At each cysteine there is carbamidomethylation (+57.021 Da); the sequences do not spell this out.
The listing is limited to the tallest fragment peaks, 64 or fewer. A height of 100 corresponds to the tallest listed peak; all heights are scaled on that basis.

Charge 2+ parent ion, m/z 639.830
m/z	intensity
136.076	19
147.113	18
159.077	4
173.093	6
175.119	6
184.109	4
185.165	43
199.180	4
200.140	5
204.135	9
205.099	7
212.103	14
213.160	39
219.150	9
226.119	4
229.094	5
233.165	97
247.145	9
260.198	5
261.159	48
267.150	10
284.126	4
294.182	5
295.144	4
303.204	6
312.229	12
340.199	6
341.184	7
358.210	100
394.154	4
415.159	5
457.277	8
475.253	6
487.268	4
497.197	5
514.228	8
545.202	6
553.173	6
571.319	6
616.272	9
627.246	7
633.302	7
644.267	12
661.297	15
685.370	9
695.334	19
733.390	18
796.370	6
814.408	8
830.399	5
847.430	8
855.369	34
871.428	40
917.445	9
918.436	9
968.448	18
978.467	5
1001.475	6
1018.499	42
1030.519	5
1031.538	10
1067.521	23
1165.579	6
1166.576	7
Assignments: 358.210 -> y3, 233.165 -> a2, 261.159 -> b2, 1018.499 -> b9, 871.428 -> y8, 147.113 -> y1, 212.103 -> PN internal, 267.150 -> FF-CO internal, 685.370 -> y6, 814.408 -> y7, 457.277 -> y4, 205.099 -> FG internal, 341.184 -> y3-NH3, 340.199 -> y3-H2O, 1001.475 -> b9-NH3, 571.319 -> y5, 229.094 -> NN internal, 415.159 -> GENN internal, 295.144 -> FF internal, 184.109 -> PN-CO internal
Ranked matches:
1. LFFGENNVPNK - confident
Modified residues: none
Calculated mass: 1277.6404 Da
Cleavages seen: 9 of 10
Precursor neutral mass: 1277.645 Da
Stretches of unproven order: L1-F2
Probable co-eluting peptide: IVVICGYGDVGK, 2+, precursor 640.34. Ions: 204.135 -> y2, 213.160 -> b2, 303.204 -> y3, 312.229 -> b3, 475.253 -> y5, 695.334 -> y7, 855.369 -> y8, 968.448 -> y9, 1067.521 -> y10

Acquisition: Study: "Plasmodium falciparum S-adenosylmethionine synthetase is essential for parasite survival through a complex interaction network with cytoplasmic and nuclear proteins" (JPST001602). Cleaved with trypsin. Fragmentation: HCD.